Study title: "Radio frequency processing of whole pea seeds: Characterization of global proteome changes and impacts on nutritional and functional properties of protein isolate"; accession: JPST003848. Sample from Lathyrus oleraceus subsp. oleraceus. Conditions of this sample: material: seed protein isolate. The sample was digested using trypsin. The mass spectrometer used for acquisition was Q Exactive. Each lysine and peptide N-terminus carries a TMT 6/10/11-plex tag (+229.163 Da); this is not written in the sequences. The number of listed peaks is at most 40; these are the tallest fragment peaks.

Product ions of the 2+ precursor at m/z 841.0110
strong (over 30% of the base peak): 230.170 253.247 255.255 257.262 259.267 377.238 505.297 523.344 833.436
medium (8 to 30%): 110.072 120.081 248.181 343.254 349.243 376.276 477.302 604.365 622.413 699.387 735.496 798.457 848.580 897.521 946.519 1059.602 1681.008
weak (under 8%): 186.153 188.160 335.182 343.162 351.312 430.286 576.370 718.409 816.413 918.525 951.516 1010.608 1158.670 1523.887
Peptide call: FQVNDILVFK (firm)
Modified residues: only the fixed ones; Molecular formula: C75[13C]8H131N15[15N]2O19; Theoretical neutral mass: 1680.0016 Da; Explained intensity: 51%; Bonds covered: 9 of 9; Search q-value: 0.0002; Protein: Phytocyanin domain-containing protein (KIW84_056788, A0A9D4X463); Protein's organism: Pisum sativum; Observed mass: 1680.007 Da; Order not fixed by the main ion series: none
Matched peaks: y1 +K = 376.28, y2 +F = 523.34, y3 +V = 622.41, y4 +L = 735.50, y5 +I = 848.58, b1 +F = 377.24, b2 +Q = 505.30, b3 +V = 604.37, b4 +N = 718.41, b5 +D = 833.44, b6 +I = 946.52, b7 +L = 1059.60, b8 +V = 1158.67, b5-NH3 = 816.41, a1 = 349.24, a2 = 477.30, a3 = 576.37, a6 = 918.53, parent = 1681.01, internal NDI = 343.16, immonium F = 120.08, intact tag = 230.17